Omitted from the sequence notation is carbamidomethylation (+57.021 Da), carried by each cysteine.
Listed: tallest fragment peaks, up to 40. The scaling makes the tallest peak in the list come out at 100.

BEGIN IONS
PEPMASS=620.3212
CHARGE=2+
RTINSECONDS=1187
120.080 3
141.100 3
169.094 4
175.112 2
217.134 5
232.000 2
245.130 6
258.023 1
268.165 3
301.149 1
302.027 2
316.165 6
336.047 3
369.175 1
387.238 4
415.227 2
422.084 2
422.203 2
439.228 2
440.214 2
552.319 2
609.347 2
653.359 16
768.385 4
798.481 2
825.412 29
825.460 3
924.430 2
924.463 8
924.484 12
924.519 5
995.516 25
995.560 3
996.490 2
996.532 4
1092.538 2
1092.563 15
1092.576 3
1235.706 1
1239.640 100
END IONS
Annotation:
ion	m/z
y3	439.228
y4	552.319
y5	653.359
y6	768.385
y7	825.412
y8	924.484
y9	995.516
y10	1092.563
b2	245.130
b3	316.165
b4	415.227
y3-17	422.203
a2	217.134
a4	387.238
precursor	1239.640
int(PAV)	268.165
int(PAVGD)	440.214
Imm-F	120.080
Best candidate: FPAVGDTLYTR
Match confidence: 99%
Modified residues: none | Theoretical neutral mass: 1238.6295 Da | Error: -1.4 ppm | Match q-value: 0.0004 | Measured neutral mass: 1238.628 Da | Stretches of unproven order: Y9-R11

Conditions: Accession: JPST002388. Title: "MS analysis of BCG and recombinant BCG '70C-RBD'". The digestion used trypsin. Run on TripleTOF 5600.